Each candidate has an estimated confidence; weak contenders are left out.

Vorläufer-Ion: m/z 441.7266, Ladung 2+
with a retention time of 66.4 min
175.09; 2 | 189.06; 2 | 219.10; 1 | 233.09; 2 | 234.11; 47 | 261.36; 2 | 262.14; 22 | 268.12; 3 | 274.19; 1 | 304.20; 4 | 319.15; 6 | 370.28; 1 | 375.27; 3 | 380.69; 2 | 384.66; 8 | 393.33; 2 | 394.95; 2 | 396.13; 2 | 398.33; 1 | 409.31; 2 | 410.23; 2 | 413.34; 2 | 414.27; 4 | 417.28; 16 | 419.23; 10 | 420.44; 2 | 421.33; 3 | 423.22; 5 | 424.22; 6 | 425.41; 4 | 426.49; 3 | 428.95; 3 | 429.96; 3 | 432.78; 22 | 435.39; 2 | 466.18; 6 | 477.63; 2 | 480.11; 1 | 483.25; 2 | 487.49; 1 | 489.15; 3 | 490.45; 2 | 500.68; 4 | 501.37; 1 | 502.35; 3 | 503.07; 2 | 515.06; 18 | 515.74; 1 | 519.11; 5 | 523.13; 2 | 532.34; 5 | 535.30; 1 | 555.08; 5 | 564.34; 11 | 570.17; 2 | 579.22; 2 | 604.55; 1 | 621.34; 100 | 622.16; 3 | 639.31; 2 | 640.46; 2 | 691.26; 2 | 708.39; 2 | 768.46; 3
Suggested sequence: [+57.0215]-GFGFIER
Reliability: fairly confident
Alternatives: n/a
Calculated monoisotopic mass: 881.4396 Da | Precursor error: -1.0 ppm | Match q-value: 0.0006 | Protein: Cold shock protein CspA (cspC, A0A0H3K7M2) | Position in protein: 14-20 | Taxon: Staphylococcus aureus | Neutral mass: 881.439 Da
Ions assigned: y2+ 304.20 | y3+ 417.28 | y4+ 564.34 | y5+ 621.34 | y6+ 768.46 | b2+ 262.14 | b3+ 319.15 | b4+ 466.18 | b5+ 579.22 | a2+ 234.11 | precursor-H2O++ 432.78 | y5+ iso1 622.16

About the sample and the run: Biological source: Staphylococcus aureus subsp. aureus str. Newman. Conditions of this sample: strain: Newman; material: cells; medium: chemically defined medium without methionine; treatment: methionine addition after methionine deprivation; dose: 10 mM methionine; time: 240 min after methionine addition; method: Orbitrap Elite, label-free. The enzyme used for digestion was trypsin. Fragmentation = CID. Fragment masses are of low resolution, good to about 0.5 m/z.